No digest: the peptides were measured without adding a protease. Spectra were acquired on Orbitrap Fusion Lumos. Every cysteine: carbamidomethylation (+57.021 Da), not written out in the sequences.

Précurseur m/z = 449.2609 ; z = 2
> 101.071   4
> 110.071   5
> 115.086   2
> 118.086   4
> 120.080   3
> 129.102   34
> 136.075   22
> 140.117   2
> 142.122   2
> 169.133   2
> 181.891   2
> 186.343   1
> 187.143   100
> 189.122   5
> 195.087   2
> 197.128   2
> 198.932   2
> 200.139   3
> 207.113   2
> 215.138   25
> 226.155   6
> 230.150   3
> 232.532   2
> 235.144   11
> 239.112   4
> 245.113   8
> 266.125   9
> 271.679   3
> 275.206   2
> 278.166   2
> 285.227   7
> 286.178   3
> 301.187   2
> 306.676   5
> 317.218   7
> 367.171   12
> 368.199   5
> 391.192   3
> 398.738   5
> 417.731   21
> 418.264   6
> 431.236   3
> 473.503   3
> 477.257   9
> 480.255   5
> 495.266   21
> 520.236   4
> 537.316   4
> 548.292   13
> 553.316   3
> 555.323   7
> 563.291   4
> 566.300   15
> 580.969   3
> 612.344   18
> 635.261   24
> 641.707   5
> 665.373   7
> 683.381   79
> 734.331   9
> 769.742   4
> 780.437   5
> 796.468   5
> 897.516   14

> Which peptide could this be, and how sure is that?
TLAGHTKAV
Conf.: 99%

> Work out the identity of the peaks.
y1 118.086
y2 189.122
y3 317.218
y4 418.264
y5 555.323
y5++ 278.166
y6 612.344
y6++ 306.676
y7 683.381
y8 796.468
y8++ 398.738
b2 215.138
b3 286.178
b5 480.255
b8 780.437
y5-H2O 537.316
y7-H2O 665.373
b2-H2O 197.128
b6-H2O 563.291
a2 187.143
precursor 897.516
int(GH) 195.087
int(KA) 200.139
int(TK) 230.150
int(HT) 239.112
int(AGH) 266.125
int(TKA) 301.187
int(AGHT) 367.171
immonium H 110.071

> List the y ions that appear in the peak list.
y1, y2, y3, y4, y5, y6, y7 and y8.